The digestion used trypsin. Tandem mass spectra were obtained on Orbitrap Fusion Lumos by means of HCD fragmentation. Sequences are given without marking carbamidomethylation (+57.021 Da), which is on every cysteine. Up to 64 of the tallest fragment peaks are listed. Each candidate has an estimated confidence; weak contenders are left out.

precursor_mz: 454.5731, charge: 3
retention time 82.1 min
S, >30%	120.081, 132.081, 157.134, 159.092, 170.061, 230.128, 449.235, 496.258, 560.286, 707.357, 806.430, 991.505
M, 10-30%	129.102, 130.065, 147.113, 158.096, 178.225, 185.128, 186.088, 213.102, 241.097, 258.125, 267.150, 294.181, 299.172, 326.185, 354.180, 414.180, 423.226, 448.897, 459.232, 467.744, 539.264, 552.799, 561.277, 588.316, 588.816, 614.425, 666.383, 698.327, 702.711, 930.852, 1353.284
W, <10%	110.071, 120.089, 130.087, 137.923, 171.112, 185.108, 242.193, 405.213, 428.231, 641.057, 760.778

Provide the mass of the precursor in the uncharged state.
The neutral mass is 1360.697 Da, from (m/z − 1.00728) × 3.

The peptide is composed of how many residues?
A total of 11 residues.

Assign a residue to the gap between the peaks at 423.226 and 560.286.
The peaks are 137.060 apart, matching histidine (H) with residue mass 137.059.

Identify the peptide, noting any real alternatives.
WALGQVFHEFK (confident, 99%)

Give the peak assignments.
110.07: imm(H), 120.08: imm(F), 129.10: y1-H2O, 130.09: y1-NH3, 147.11: y1, 157.13: internal-AL-CO, 159.09: imm(W), 171.11: internal-LG, 185.13: internal-AL, 186.09: internal-GQ, 230.13: a2, 258.13: b2, 294.18: y2, 299.17: internal-LGQ, 354.18: y5^2, 405.21: y3-H2O, 414.18: internal-FHE, 423.23: y3, 428.23: b4, 448.90: precursor-NH3^3, 449.24: precursor-NH3^3+i, 459.23: y7-NH3^2, 467.74: y7^2, 496.26: y8^2, 539.26: b5-NH3, 552.80: y9^2, 560.29: y4, 588.32: y10^2, 588.82: y10^2+i, 707.36: y5, 806.43: y6, 991.51: y8

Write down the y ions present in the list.
y1, y2, y3, y4, y5, y6, y7, y8, y9 and y10.

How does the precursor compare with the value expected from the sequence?
Calculation gives m/z 454.5715, hence an error of +3.4 ppm.

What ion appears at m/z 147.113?
You are looking at y1 at m/z 147.113, which corresponds to the last residue (K), charge 1+.